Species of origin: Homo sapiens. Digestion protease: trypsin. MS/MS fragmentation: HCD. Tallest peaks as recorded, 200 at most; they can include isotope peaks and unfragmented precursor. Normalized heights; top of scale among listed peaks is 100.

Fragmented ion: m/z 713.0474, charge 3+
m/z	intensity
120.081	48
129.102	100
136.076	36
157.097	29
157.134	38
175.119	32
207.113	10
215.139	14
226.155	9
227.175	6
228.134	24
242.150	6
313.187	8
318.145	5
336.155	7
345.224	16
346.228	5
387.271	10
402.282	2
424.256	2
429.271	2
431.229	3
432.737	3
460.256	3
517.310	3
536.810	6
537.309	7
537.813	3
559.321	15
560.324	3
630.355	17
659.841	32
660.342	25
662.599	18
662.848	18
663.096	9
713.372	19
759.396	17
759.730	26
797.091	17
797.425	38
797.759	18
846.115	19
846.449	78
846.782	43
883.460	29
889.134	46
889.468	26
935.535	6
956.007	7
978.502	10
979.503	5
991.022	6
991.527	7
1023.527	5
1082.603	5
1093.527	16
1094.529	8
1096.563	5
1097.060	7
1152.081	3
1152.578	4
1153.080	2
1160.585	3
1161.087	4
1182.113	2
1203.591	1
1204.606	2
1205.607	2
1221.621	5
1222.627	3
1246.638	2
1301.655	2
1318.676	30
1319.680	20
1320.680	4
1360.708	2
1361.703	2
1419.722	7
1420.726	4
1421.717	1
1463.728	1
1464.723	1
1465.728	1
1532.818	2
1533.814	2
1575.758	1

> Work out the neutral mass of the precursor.
2136.120 Da, obtained as 3 × (m/z − 1.00728).

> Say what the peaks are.
y1 at 175.119, y3 at 387.271, y5 at 559.321, y6 at 630.355, y9 at 978.502, y10 at 1093.527, y11 at 1221.621, y12 at 1318.676, y12++ at 659.841, y13 at 1419.722, y14 at 1532.818, y18++ at 991.022, b2 at 157.097, b3 at 228.134, b13 at 1360.708, y11-NH3 at 1204.606, y12-NH3 at 1301.655, a2 at 129.102, int TL at 215.139, int PK at 226.155, int LL at 227.175, int AYT-H2O at 318.145, int AYT at 336.155, int TLLT at 429.271, imm. F at 120.081, imm. Y at 136.076, y5 isotope at 560.324, y12++ isotope at 660.342, y9 isotope at 979.503, y18++ isotope at 991.527, y10 isotope at 1094.529, y11-NH3 isotope at 1205.607, y11 isotope at 1222.627, y12 isotope at 1319.680, y12 2nd isotope at 1320.680, b13 isotope at 1361.703, y13 isotope at 1420.726, y13 2nd isotope at 1421.717, y14 isotope at 1533.814

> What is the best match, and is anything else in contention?
GVAYTLLTPKDSNFAGDLVR, very high

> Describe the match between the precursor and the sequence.
Referenced to the computed m/z of 713.0478, the error is -0.5 ppm.

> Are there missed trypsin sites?
Number missed: 1, directly after K10.

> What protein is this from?
ATP-dependent RNA helicase DDX42 (DDX42, Q86XP3), residues 596 to 615.

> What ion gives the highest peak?
The ion at m/z 129.102 is a2, corresponding to the first 2 residues (GV), charge 1+, minus CO.